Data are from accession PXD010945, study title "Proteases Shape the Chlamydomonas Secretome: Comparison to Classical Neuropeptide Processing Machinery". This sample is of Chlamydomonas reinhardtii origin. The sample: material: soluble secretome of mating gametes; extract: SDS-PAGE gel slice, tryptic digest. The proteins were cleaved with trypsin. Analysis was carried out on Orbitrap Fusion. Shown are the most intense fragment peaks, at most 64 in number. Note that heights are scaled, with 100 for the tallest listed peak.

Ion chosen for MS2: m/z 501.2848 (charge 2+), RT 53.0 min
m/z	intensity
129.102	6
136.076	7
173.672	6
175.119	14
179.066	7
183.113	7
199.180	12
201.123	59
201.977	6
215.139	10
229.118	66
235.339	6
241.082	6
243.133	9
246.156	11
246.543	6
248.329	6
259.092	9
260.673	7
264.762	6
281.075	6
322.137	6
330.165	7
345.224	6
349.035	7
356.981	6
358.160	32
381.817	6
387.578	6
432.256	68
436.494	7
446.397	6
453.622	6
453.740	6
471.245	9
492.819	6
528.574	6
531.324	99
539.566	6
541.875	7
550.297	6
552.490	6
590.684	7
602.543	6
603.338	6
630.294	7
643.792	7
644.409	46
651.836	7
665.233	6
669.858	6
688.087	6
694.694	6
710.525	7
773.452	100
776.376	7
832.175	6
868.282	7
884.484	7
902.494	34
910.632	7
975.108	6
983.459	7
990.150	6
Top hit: VEEIVSVAR
Est. probability: 99%
Could also be: none close
Modifications: none | Chemical formula: C43H76N12O15 | Error: -0.3 ppm | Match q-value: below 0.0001 | Neutral mass: 1000.555 Da | Order not fixed by the main ion series: none
Explained peaks: {"y1": 175.119, "a2": 201.123, "int EI-CO": 215.139, "b2": 229.118, "int EE-H2O": 241.082, "int EI": 243.133, "y2": 246.156, "int EE": 259.092, "a3": 330.165, "y3": 345.224, "b3": 358.160, "y4": 432.256, "b4": 471.245, "y5": 531.324, "y6": 644.409, "y7": 773.452, "y8-H2O": 884.484, "y8": 902.494}